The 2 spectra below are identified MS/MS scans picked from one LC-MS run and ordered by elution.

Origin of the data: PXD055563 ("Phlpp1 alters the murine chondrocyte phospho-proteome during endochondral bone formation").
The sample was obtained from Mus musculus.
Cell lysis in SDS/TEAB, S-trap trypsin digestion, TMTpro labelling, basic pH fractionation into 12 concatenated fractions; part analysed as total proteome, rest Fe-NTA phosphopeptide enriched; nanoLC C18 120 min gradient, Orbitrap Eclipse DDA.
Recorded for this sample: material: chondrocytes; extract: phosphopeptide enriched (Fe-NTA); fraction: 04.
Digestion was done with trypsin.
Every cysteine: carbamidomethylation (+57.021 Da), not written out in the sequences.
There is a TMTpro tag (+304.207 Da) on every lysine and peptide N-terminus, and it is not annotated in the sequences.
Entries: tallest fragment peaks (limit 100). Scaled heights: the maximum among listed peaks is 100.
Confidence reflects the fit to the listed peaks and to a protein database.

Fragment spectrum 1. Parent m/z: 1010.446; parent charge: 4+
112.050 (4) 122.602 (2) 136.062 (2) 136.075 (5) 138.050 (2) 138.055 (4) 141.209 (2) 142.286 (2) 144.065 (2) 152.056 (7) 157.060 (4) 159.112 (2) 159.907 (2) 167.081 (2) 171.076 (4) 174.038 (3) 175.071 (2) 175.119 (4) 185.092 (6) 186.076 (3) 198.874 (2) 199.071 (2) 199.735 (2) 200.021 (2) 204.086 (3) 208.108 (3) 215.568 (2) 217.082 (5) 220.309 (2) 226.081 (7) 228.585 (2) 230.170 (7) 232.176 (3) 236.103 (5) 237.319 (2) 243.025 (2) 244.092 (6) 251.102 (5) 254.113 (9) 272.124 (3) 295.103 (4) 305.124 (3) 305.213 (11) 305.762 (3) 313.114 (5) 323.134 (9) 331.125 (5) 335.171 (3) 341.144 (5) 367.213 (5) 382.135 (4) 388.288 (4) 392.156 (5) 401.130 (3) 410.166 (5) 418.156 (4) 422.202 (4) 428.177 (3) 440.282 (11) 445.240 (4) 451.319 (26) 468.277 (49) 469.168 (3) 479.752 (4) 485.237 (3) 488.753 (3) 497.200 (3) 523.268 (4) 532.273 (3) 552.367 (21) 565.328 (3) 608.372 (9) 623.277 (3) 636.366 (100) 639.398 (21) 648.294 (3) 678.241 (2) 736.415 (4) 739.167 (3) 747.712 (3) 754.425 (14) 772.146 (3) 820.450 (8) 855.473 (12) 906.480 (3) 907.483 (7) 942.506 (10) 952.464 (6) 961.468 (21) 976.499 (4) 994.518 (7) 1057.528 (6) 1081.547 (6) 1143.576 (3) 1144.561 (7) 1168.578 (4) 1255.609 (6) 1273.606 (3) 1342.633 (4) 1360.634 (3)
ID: YPAPSSSSSSSS(ph)SSSSSSPSSVNYSESN(deam)STDSTK (confidence 0.90)
Modified residues: phosphorylation on S12 and deamidation on N28 | Monoisotopic mass: 4037.7520 Da | Protein's organism: Mus musculus
Fragment matches: y(1) at 451.319 | y(2) at 552.367 | y(3) at 639.398 | y(4) at 754.425 | y(5) at 855.473 | y(6) at 942.506 | y(7) at 1057.528 | y(8) at 1144.561 | y(9) at 1273.606 | y(10) at 1360.634 | b(1) at 468.277 | b(2) at 565.328 | b(3) at 636.366 | b(5) at 820.450 | b(6) at 907.483 | b(7) at 994.518 | b(8) at 1081.547 | b(9) at 1168.578 | b(10) at 1255.609 | b(11) at 1342.633 | y(4)-H2O at 736.415 | b(7)-H2O at 976.499 | a(1) at 440.282 | a(3) at 608.372 | int. SS-H2O at 157.060 | int. PS-H2O at 167.081 | int. SS at 175.071 | int. PS at 185.092 | int. SE-H2O at 199.071 | int. SE at 217.082 | int. YS at 251.102 | int. PSS-H2O at 254.113 | int. PSS at 272.124 | int. PSSVN at 485.237 | int. PSSVNY at 648.294 | imm(Y) at 136.075 | cleaved tag at 305.213

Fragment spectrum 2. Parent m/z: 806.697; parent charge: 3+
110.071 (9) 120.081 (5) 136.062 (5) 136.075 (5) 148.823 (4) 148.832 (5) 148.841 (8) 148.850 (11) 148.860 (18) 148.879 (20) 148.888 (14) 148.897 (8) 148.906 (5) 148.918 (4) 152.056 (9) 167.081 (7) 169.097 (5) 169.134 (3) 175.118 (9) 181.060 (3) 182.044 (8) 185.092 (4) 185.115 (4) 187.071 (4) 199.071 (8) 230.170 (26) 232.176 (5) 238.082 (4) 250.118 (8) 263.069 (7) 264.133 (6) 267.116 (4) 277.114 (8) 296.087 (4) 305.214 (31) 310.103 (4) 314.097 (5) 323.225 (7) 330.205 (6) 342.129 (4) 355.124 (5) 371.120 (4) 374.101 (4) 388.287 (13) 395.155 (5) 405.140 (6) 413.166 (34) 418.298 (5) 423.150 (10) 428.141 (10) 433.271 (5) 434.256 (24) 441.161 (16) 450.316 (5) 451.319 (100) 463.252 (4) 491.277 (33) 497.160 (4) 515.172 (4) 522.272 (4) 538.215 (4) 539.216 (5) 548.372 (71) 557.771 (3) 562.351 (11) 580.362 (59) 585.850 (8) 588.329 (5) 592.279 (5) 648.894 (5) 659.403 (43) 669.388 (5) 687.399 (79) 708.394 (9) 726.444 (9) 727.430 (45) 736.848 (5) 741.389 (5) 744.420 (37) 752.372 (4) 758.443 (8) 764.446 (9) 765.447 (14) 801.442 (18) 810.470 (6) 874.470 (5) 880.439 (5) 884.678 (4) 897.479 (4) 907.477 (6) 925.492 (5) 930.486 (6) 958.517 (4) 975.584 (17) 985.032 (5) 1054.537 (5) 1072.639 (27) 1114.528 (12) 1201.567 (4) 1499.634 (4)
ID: EGPVGGES(ph)DSEDM(ox)FEK selected as M+1 (confidence 0.85); or EGPVGGESDS(ph)EDM(ox)FEK selected as M+1 (confidence 0.10)
The doubt is over which residue is modified.
Modified residues: phosphorylation on S8 and oxidation on M13 | Monoisotopic mass: 2416.0638 Da | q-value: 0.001 | Protein's organism: Mus musculus
Fragment matches, taking the likeliest candidate: y(1) at 451.319 | y(2) at 580.362 | y(3) at 727.430 | y(4) at 874.470 | b(1) at 434.256 | b(2) at 491.277 | b(3) at 588.329 | b(4) at 687.399 | b(5) at 744.420 | b(6) at 801.442 | b(7) at 930.486 | y(2)-H2O at 562.351 | y(4)-CH4SO at 810.470 | y(5)-CH4SO at 925.492 | y(6)-CH4SO at 1054.537 | b(4)-H2O at 669.388 | b(9)-H3PO4 at 1114.528 | b(10)-H3PO4 at 1201.567 | a(4) at 659.403 | imm(F) at 120.081 | cleaved tag at 305.214